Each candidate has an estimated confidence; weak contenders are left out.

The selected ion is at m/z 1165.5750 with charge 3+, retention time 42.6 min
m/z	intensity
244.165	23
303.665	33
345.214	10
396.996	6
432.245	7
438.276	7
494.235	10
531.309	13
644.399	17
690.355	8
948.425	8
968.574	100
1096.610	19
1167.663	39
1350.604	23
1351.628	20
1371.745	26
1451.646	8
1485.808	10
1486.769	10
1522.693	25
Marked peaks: 244.17 [y(2) +PK], 345.21 [y(3) +T], 432.25 [y(4) +S], 531.31 [y(5) +V], 644.40 [y(6) +L], 968.57 [y(9) +PNI], 1167.66 [y(11) +AQ], 1371.75 [y(13) +GF], 1485.81 [y(14) +N], 494.24 [b(4)], 690.36 [b(6) +PV], 1350.60 [b(14)], 1522.69 [b(16) +TA]
Ranked matches:
1. DIQHPVSGDTSGGVTAGGGTGSANGFAQPNILVSTPK, probability 90%
Molecular formula: C148H236N44O54 | Monoisotopic mass: 3493.7074 Da | Cleavages seen: 13 of 36 | From protein: Type IV secretion protein Rhs (WJ68_02500, A0ABD4E6V2) | Residues: 681-717

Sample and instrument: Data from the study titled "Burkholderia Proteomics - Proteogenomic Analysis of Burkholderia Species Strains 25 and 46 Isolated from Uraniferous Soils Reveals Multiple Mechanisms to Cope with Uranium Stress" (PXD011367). Species sampled: Burkholderia sp. H5.7(2011). For digestion, trypsin was used. The measurements were made on Q Exactive.